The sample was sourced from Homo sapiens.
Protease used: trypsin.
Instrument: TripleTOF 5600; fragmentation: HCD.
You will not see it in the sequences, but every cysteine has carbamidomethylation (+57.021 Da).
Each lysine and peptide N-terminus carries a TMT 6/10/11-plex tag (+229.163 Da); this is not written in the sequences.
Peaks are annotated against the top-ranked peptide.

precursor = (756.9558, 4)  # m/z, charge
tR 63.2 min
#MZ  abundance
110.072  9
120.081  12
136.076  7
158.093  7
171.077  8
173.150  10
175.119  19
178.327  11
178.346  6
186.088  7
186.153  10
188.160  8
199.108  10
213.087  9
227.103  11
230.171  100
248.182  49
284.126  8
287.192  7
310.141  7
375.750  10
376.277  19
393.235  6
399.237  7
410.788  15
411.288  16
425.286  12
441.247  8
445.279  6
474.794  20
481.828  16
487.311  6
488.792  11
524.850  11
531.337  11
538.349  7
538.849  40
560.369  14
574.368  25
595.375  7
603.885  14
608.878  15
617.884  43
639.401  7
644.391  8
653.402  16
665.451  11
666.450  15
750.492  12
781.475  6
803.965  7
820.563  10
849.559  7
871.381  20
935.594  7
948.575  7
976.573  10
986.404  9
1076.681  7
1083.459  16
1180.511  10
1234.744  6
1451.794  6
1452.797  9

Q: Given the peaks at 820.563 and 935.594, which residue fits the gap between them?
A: gap=115.031; residue=aspartate (D); residue mass=115.027

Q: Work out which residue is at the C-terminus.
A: K = lysine.

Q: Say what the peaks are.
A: 376.28 is y1 +K, 820.56 is y3 +SK, 410.79 is y3++, 935.59 is y4 +D, 524.85 is y5++ +I, 803.97 is y10++, 393.24 is b1 +Y, 750.49 is b2 +K, 375.75 is b2++, 849.56 is b3 +V, 425.29 is b3++, 481.83 is b4++ +L, 1076.68 is b5 +N, 538.85 is b5++, 574.37 is b6++ +A, 617.88 is b7++ +S, 653.40 is b8++ +A, 608.88 is b7-H2O++, 644.39 is b8-H2O++, 284.13 is PEG internal, 120.08 is F immonium, 136.08 is Y immonium, 230.17 is intact tag

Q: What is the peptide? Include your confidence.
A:
1) YKVLNASAIPEGQFIDSKK	firm, 99%

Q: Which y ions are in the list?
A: y1, y3, y4, y5 and y10.

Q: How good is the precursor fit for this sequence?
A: +3.6 ppm, based on a calculated m/z of 756.9530.

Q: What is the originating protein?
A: Myosin-2 (MYH2, Q9UKX2), residues 728 to 746; it is shared, with other genes numbering 3.

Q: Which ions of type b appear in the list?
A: b1, b2, b3, b4, b5, b6, b7 and b8.